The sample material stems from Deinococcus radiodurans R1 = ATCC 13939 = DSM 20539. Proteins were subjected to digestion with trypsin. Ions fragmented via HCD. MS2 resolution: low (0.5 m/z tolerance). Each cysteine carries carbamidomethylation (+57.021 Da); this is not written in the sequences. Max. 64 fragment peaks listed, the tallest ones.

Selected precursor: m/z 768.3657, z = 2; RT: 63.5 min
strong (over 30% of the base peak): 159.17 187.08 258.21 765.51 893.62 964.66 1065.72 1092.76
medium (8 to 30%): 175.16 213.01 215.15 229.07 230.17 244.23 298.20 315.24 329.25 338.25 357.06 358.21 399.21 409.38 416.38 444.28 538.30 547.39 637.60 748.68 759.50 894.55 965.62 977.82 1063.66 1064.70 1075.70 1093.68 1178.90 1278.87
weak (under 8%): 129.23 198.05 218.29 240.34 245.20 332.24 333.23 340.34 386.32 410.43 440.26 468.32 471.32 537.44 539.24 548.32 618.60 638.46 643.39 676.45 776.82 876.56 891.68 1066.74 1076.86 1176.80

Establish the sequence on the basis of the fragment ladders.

Precursor at m/z 768.3657 and 2+, hence neutral mass 1534.717 Da.

y ladder from the C-terminus, baseline water + proton = 19.018:
y1 175.16: +156.14 = R
y2 338.25: +163.09 = Y
y3 409.38: +71.13 = A
y4 538.30: +128.92 = E
y5 637.60: +99.30 = V
y6 765.51: +127.91 = K/Q
y7 893.62: +128.11 = K/Q
y8 964.66: +71.04 = A
y9 1092.76: +128.10 = K/Q
y10 1278.87: +186.11 = W
MH+ exceeds the last y ion by 256.85, corresponding to a gap that fits A + W, or C(+57.02) + P, or E + K/Q, or R + T (order open)

b series, read from the N-terminus, starting from a proton (1.007):
b 187.08: +186.07 = a gap that fits W, or A + D, or E + G, or S + V (order open)
b 258.21: +71.13 = A
b 444.28: +186.07 = W
b 643.39: +199.11 = a gap that fits A + K/Q (order open)

Reading, N- to C-terminus: <gap 186.07>AW(K/Q)A(K/Q)(K/Q)VEAYR (unresolved stretches are given as masses).

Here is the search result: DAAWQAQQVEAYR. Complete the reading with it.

- DA: calculated 186.064, observed 186.07
The peptide's calculated mass is 1534.716 Da.

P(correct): 0.99
Peak identities: y1 175.16; b2 187.08; a3 230.17; b3-H2O 240.34; b3 258.21; y2 338.25; y3 409.38; a4 416.38; b4 444.28; y4 538.30; y4 13C 539.24; y5 637.60; y5 13C 638.46; b6 643.39; parent-H2O²⁺ 759.50; y6 765.51; y7-NH3 876.56; y7 893.62; y7 13C 894.55; y8 964.66; y8 13C 965.62; y9-NH3 1075.70; y9-NH3 13C 1076.86; y9 1092.76; y9 13C 1093.68; y10 1278.87